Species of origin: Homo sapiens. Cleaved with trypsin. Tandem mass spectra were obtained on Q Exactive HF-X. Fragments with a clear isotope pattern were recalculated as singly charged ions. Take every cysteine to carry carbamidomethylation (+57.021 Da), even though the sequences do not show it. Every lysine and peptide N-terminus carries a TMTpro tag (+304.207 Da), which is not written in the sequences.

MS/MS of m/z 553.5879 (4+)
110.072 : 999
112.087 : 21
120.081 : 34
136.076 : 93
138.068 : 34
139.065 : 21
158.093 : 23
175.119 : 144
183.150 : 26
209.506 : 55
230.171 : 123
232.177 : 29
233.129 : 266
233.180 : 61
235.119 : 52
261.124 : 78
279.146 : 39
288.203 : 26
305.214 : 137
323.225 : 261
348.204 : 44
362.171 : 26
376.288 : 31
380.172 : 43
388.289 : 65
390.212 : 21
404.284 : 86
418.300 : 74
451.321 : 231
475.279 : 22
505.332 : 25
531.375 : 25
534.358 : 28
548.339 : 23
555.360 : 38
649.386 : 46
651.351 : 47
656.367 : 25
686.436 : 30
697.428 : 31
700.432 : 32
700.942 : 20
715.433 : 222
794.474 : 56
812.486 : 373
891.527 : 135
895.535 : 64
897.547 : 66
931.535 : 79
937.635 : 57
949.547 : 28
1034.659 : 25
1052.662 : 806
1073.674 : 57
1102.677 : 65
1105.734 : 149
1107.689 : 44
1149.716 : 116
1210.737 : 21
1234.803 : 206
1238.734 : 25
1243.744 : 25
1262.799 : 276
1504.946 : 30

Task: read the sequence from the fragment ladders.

The precursor is at m/z 553.5879, its charge is 4+, and its neutral mass is 2210.322 Da.

y series (read from the C-terminus; start 19.018, water plus a proton):
y1 451.321: +432.303 = K(+304.21)
y3 715.433: +264.112 = maybe T + Y; order not shown
y4 812.486: +97.053 = P
y5 949.547: +137.061 = H
Intact peptide (MH+) less the final y ion: 1261.78 = a stretch that the mass alone does not identify

Take a proton (1.007) as the start and read the b series from the N-terminus:
b1 404.284: +403.277 = V with the terminal +304.21
b2 505.332: +101.048 = T
b3 937.635: +432.303 = K(+304.21)
b4 1052.662: +115.027 = D
b5 1149.716: +97.054 = P
b6 1262.799: +113.083 = L/I

That gives VTKDPLHP<gap 264.112>K; these steps do not settle the rest. Leu and Ile weigh the same, so both are written L.

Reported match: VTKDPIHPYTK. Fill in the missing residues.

264.112 Da is YT, whose residues add up to 264.111.
Whole peptide: calculated 2210.324 Da, measured 2210.322.

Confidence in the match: 99%
Peak annotations: {"451.321": "y1", "715.433": "y3", "812.486": "y4", "949.547": "y5", "475.279": "y5^2", "404.284": "b1", "505.332": "b2", "937.635": "b3", "1052.662": "b4", "1149.716": "b5", "1262.799": "b6", "700.432": "b7^2", "534.358": "y2-H2O", "697.428": "y3-H2O", "794.474": "y4-H2O", "931.535": "y5-H2O", "895.535": "y10-H2O^2", "1034.659": "b4-H2O", "376.288": "a1", "1234.803": "a6", "233.129": "PY-CO internal", "235.119": "HP internal", "261.124": "PY internal", "348.204": "PIH internal", "362.171": "PYT internal", "548.339": "KD internal", "649.386": "TKD internal", "110.072": "imm. H", "136.076": "imm. Y", "305.214": "intact tag"}